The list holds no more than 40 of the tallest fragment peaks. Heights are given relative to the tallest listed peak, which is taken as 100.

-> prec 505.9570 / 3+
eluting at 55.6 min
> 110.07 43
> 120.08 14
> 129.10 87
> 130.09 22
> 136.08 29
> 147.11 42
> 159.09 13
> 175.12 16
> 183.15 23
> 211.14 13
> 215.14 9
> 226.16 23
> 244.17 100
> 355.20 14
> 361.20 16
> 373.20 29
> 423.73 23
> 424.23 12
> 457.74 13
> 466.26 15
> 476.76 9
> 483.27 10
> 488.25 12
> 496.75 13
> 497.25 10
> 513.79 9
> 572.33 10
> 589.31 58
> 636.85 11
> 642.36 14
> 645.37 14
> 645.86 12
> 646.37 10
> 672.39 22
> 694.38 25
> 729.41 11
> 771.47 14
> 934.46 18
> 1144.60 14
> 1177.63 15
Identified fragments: 147.11 (y1+ +K) | 244.17 (y2+ +P) | 373.20 (y3+ +E) | 672.39 (y6+ +SIV) | 771.47 (y7+ +V) | 483.27 (y8++ +H(cam)) | 1177.63 (y10+ +PD) | 589.31 (y10++) | 645.86 (y11++ +L) | 694.38 (y12++ +P) | 226.16 (b2+ +KP) | 466.26 (b8++) | 572.33 (b10++ +IV) | 636.85 (b11++ +E) | 129.10 (y1-H2O+) | 130.09 (y1-NH3+) | 355.20 (y3-H2O+) | 457.74 (b8-NH3++) | 513.79 (b9-H2O++) | 183.15 (int. PL-CO) | 211.14 (int. PL) | 110.07 (imm H)
Best match: KPLPDH(cam)VSIVEPK
Confidence: high, 90%
Modifications: carbamidomethylation on H6; Theoretical neutral mass: 1514.8457 Da; Precursor mass error: +2.3 ppm; Protein: Small ribosomal subunit protein uS3 (RPS3, P23396); Position in protein: 202-214; Organism: Homo sapiens; Observed mass: 1514.849 Da; Order not shown by the fragments: P4-D5, I9-V10

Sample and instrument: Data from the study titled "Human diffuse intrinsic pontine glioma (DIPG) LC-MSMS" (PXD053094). Sampled organism(s): Homo sapiens. The sample: material: anti-Flag immunoprecipitate from whole-cell lysate; extract: Flag affinity pull-down, SDS-PAGE gel bands. The proteins underwent trypsin digestion. Spectra were recorded on Q Exactive HF using HCD fragmentation.